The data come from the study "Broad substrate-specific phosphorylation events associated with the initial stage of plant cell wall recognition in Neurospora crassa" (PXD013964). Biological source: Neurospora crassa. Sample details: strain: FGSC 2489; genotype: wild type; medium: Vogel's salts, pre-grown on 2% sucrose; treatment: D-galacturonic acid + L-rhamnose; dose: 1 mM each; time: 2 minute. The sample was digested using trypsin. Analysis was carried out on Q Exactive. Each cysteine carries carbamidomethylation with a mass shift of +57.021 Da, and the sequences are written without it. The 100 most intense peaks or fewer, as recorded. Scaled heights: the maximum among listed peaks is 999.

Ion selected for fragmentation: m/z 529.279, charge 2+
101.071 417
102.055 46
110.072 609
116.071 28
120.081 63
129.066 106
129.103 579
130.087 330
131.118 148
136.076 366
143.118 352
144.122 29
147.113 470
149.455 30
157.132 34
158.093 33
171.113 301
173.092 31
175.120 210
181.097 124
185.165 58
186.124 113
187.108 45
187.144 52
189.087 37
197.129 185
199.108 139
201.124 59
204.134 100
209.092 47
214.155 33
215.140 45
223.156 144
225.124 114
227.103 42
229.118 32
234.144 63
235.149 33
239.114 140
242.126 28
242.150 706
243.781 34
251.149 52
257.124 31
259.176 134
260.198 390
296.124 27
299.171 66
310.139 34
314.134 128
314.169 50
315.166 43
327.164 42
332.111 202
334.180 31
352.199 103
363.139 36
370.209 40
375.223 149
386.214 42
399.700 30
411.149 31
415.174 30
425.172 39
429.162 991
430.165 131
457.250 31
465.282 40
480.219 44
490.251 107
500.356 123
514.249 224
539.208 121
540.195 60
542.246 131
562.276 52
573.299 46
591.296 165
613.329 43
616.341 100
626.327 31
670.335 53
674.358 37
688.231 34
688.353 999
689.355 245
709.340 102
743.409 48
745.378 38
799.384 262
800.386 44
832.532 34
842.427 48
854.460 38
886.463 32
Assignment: AGLQPTDDIK
Probability: 0.99
Formula: C45H76N12O17 | Monoisotopic mass: 1056.5451 Da | Matched intensity: 55% | Backbone bonds with an ion: 8 of 9 | Protein match: Isoleucine--tRNA ligase, cytoplasmic (NCU03575, Q1K4T0) | Location: 997-1006 | Observed mass: 1056.543 Da | Residues whose order the peaks leave open: A1-G2
Interpreted peaks:
y1: 147.113
y2: 260.198
y3: 375.223
y4: 490.251
y5: 591.296
y6: 688.353
b2: 129.066
b3: 242.150
b4: 370.209
y1-H2O: 129.103
y1-NH3: 130.087
y6-H2O: 670.335
y7-NH3: 799.384
y7-H2O 2+: 399.700
b4-H2O: 352.199
a2: 101.071
a3: 214.155
internal PTD-H2O: 296.124
internal GLQ: 299.171
internal PTD: 314.134
internal QPT: 327.164
internal TDD: 332.111
internal PTDD: 429.162
internal PTDDI: 542.246
internal PTDD isotope: 430.165
y6 isotope: 689.355
y7-NH3 isotope: 800.386